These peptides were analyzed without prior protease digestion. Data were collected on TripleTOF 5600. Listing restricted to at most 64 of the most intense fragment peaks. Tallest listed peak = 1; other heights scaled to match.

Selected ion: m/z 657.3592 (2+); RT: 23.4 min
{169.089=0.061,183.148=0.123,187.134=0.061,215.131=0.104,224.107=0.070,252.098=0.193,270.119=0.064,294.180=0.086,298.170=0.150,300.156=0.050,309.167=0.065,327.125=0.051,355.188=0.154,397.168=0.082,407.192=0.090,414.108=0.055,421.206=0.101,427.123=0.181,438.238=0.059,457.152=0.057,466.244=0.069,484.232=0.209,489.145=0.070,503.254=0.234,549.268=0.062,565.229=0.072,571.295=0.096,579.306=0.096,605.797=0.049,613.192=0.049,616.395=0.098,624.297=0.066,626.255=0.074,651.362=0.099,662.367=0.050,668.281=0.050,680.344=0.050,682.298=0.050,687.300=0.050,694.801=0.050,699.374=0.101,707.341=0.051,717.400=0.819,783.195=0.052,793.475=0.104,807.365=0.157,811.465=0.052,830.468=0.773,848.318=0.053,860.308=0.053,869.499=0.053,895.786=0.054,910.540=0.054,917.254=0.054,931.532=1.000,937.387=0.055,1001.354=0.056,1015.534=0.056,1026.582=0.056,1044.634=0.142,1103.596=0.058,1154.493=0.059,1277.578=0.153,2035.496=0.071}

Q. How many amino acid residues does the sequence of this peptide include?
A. Number of residues: 12.

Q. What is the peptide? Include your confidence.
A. DGPITITIVNRD (near certain)

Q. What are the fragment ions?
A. 931.532 y8 | 717.400 y6 | 830.468 y7 | 503.254 y4 | 484.232 b5 | 252.098 b3-H2O | 1044.634 y9 | 793.475 b8-H2O | 699.374 y6-H2O | 579.306 b6-H2O | 466.244 b5-H2O | 270.119 b3 | 1026.582 y9-H2O | 910.540 b9 | 811.465 b8 | 680.344 b7-H2O

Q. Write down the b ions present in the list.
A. b3, b5, b8 and b9.

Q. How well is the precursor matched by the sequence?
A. Using the theoretical m/z of 657.3566, one obtains an error of +3.9 ppm.

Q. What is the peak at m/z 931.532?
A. That peak, m/z 931.532, is y8: the last 8 residues (TITIVNRD), charge 1+.

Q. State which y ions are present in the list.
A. y4, y6, y7, y8 and y9.